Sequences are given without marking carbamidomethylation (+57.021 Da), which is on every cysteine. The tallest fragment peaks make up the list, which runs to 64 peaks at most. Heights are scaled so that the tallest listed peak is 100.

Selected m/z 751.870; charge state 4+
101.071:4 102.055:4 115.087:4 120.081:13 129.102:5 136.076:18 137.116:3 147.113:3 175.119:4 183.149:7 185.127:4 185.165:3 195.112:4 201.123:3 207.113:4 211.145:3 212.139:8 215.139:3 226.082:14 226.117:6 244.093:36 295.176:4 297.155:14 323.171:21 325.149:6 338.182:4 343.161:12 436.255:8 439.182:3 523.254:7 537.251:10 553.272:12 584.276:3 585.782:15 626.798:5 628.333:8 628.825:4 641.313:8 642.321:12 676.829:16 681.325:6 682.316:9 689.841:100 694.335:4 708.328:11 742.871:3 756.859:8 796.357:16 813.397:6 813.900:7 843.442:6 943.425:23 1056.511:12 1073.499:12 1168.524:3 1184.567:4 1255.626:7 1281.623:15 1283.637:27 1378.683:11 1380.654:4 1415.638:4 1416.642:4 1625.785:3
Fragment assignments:
mz,ion
175.119,y1 +R
338.182,y2 +Y
553.272,y4 +SQ
682.316,y5 +E
796.357,y6 +N
943.425,y7 +F
1056.511,y8 +I
1184.567,y9 +Q
1281.623,y10 +P
641.313,y10(2+)
1378.683,y11 +P
689.841,y11(2+)
244.093,b2 +EN
343.161,b3 +V
626.798,b12(2+)
1415.638,b13 +Y
708.328,b13(2+)
756.859,b14(2+) +P
1625.785,b15 +L
813.397,b15(2+)
584.276,y9-NH3(2+)
681.325,y11-NH3(2+)
226.082,b2-H2O
325.149,b3-H2O
102.055,a1
183.149,int(PL-CO)
195.112,int(PP)
211.145,int(PL)
226.117,int(PQ)
323.171,int(PPQ)
436.255,int(LPPQ)
101.071,Imm-Q
120.081,Imm-F
136.076,Imm-Y
813.900,b15(2+) M+1
1416.642,b13 M+1
First choice: ENVPENSRPATGYPLPPQIFNESQYR selected as M+1
Probability correct: 0.90
Lower-ranked matches: nothing close
Modifications: none
Chemical formula: C133H199N37O43
Share of listed intensity explained: 68%
Cleavages seen: 15 of 25
Organism: Homo sapiens
Observed mass: 3003.451 Da (M+1 peak)
Stretches of unproven order: E1-N2, P4-G12, S23-Q24

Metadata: Sample from Homo sapiens. Digestion enzyme: trypsin. Ions fragmented via HCD.